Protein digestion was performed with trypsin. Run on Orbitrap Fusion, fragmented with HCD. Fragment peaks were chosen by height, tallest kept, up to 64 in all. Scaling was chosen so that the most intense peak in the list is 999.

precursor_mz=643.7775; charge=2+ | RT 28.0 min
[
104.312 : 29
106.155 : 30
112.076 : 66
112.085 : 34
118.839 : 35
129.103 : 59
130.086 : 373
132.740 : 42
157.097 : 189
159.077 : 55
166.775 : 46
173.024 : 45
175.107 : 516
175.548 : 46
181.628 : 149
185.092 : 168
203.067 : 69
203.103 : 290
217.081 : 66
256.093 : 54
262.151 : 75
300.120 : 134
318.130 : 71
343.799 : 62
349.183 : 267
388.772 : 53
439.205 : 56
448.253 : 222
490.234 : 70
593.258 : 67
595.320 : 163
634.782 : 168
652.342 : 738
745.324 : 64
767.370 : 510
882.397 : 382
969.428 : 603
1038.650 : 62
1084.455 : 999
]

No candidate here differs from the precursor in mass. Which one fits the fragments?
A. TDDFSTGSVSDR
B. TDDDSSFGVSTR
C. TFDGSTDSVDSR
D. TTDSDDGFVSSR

D, sequence TTDSDDGFVSSR. Matched b and y fragment ions: 2 for A, 2 for B, 2 for C and 12 for D.

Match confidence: confident
Identified fragments: 112.085 -> R-NH3 immonium, 175.107 -> a2, 185.092 -> b2-H2O, 203.067 -> internal DS, 203.103 -> b2, 217.081 -> internal TD, 262.151 -> y2, 300.120 -> b3-H2O, 318.130 -> b3, 349.183 -> y3, 448.253 -> y4, 593.258 -> y11²⁺, 595.320 -> y5, 652.342 -> y6, 767.370 -> y7, 882.397 -> y8, 969.428 -> y9, 1084.455 -> y10